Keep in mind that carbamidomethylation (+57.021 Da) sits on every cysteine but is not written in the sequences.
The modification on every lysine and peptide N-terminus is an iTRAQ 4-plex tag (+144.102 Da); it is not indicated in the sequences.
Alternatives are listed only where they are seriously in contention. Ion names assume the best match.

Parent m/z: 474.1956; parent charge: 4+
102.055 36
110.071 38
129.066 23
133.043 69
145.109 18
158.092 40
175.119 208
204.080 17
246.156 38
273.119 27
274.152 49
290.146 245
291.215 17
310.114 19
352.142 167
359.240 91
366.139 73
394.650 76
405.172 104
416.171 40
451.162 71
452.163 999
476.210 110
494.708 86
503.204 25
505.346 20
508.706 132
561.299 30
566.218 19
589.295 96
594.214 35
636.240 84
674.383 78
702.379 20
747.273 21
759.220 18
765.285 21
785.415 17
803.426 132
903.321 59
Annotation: y1+ +R (175.119); y2+ +D (290.146); y3+ +D (405.172); y4+ +A (476.210); y5+ +C (636.240); y6+ +E (765.285); b1+ +E (274.152); b3+ +CC (594.214); b4++ +H (366.139); b5++ +G (394.650); b6+ +D (903.321); b6++ (452.163); b7++ +L (508.706); y1-NH3+ (158.092); y2-NH3+ (273.119); y5-NH3++ (310.114); y6-H2O+ (747.273); b2-H2O+ (416.171); a1+ (246.156); a3+ (566.218); imm. E (102.055); imm. H (110.071); imm. C(cam) (133.043); whole tag (145.109)
Peptide call: ECCHGDLLECADDR
Conf.: 0.99
Mods: only the fixed ones; Calculated monoisotopic mass: 1892.7573 Da; Error: -2.1 ppm; Intensity explained: 74%; Measured neutral mass: 1892.753 Da; Residues the ladder does not order: none

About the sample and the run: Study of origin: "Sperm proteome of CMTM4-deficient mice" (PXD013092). The sample was obtained from Mus musculus. Sample conditions: material: sperm; itraq mix: Cmtm4 knockout and wild type. The digestion used trypsin. Mass spectrometer: Q Exactive.